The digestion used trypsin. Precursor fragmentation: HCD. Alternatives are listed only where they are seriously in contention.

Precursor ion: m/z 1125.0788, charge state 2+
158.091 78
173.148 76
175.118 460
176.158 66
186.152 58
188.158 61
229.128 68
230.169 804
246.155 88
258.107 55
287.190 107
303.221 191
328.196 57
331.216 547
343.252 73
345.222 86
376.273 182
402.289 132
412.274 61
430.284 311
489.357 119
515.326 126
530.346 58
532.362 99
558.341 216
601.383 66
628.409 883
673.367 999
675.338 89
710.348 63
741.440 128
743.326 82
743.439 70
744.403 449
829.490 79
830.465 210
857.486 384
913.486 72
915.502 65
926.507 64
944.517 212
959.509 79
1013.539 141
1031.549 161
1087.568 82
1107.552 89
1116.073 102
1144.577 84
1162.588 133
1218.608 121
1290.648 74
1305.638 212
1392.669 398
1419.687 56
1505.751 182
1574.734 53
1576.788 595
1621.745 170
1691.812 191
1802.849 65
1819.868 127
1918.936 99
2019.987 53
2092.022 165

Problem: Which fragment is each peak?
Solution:
y_1 +R	175.118
y_2 +A	246.155
y_3 +V	345.222
y_5 +AV	515.326
y_6 +I	628.409
y_7 +D	743.439
y_8 +S	830.465
y_9 +E	959.509
y_10 +Q	1087.568
y_11 +M	1218.608
y_12 +S	1305.638
y_13 +S	1392.669
y_14 +L	1505.751
y_15 +A	1576.788
y_16 +D	1691.812
y_17 +Q	1819.868
y_18 +V	1918.936
b_1 +[TMT6plex]-T	331.216
b_2 +V	430.284
b_3 +Q	558.341
b_4 +D	673.367
b_5 +A	744.403
b_6 +L	857.486
b_7 +S	944.517
b_8 +S	1031.549
b_9 +M	1162.588
b_10 +Q	1290.648
b_11 +E	1419.687
b_13 +SD	1621.745
y_1-17	158.091
y_2-17	229.128
y_3-17	328.196
y_17-17	1802.849
b_2-18	412.274
b_7-18	926.507
b_8-18	1013.539
b_9-18	1144.577
a_1	303.221
a_2	402.289
a_3	530.346
a_6	829.490
p-18^2	1116.073
internal QE	258.107
tag ion	230.169

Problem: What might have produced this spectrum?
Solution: [TMT6plex]-TVQDALSSMQESDIAVVAR (prob. 99%)